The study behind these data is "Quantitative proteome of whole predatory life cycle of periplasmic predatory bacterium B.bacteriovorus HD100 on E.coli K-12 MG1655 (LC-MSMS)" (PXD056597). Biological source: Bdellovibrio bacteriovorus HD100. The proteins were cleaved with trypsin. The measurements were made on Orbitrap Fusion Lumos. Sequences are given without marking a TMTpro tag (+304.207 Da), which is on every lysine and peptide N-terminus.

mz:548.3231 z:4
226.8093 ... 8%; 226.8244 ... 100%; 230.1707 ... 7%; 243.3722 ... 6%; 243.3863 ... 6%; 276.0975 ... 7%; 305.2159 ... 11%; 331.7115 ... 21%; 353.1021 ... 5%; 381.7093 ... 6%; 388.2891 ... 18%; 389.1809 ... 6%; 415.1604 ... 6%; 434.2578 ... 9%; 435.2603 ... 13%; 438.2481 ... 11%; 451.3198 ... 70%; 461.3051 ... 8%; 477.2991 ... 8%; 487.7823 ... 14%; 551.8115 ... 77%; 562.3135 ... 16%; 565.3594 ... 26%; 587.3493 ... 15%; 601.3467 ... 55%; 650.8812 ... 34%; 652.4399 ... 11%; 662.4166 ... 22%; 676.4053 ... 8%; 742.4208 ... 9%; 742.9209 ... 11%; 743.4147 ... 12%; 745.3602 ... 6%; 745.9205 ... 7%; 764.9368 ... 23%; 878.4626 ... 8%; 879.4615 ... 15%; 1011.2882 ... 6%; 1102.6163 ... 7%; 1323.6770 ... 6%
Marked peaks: 551.8115 [b7^2] | 451.3198 [y1] | 601.3467 [b8^2] | 650.8812 [b9^2] | 565.3594 [y2] | 764.9368 [b11^2] | 662.4166 [y3] | 331.7115 [y3^2] | 487.7823 [b6^2] | 438.2481 [b5^2] | 305.2159 [tag ion] | 1102.6163 [b7] | 381.7093 [b4^2]
Suggested sequence: DREGIVQVVLDPNK
ID confidence: confident, 99%
PTMs: only the fixed ones | Theoretical neutral mass: 2189.2665 Da | Precursor error: -1.5 ppm | Source protein: Aspartate--tRNA(Asp/Asn) ligase (aspS, Q6MI59) | Residues: 85-98 | Species: Bdellovibrio bacteriovorus | Order not shown by the fragments: D1-G4, L10-D11